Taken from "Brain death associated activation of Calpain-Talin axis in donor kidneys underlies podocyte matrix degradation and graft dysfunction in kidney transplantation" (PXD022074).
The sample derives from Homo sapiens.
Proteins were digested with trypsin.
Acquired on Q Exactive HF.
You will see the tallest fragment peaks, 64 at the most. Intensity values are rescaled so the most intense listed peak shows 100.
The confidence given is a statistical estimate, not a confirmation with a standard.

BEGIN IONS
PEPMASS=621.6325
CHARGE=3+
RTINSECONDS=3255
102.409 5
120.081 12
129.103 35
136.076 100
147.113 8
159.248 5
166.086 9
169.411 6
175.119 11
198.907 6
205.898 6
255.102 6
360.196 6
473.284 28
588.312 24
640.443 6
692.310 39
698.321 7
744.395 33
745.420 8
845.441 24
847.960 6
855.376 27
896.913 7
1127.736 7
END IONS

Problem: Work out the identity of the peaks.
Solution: 175.12 y1, 360.20 y3, 473.28 y4, 588.31 y5, 744.40 y7, 845.44 y8, 692.31 b5, 855.38 b6, 136.08 immonium Y

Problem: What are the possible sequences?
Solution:
  ARWYDYYTGVDINAR, 99%

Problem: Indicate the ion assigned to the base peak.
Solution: The m/z 136.076 peak is immonium Y, meaning the immonium ion of tyrosine.

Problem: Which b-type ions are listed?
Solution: b5 and b6.

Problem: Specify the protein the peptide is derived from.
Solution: Maltase-glucoamylase (MGAM, O43451), residues 1680 to 1694.